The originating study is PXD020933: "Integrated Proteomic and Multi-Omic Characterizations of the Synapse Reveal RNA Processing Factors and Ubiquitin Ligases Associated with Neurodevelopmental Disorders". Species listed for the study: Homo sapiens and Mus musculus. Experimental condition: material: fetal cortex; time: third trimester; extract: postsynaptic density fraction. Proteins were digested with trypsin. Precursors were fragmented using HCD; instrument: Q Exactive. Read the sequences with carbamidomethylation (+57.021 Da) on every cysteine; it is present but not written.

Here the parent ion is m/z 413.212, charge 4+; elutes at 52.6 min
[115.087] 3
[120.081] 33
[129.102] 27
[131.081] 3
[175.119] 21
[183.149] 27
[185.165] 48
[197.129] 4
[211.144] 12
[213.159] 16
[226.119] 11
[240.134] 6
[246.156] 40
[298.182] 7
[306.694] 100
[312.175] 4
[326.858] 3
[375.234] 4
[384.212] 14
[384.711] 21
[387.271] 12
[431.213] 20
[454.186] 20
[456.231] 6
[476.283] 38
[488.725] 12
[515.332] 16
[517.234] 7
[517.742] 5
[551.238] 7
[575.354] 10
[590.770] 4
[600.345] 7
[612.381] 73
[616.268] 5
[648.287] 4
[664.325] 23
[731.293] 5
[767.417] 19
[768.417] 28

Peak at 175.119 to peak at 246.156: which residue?
Taking the difference yields 71.037, in agreement with alanine (A), residue mass 71.037.

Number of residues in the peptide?
15 residues long.

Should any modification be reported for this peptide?
No.

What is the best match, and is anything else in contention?
1. LKIDFGDSARADDAR (confidence 99%)

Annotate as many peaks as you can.
246.156 (y2), 120.081 (immonium F), 175.119 (y1), 431.213 (y8^2), 488.725 (y9^2), 517.234 (y10^2), 600.345 (b5-NH3), 648.287 (y12^2), 590.770 (y11^2)
Apparently also in the isolation window: CHGVPLVTISR [z=3] - 375.234 (y3), 454.186 (b4), 476.283 (y4), 551.238 (b5), 575.354 (y5), 664.325 (b6)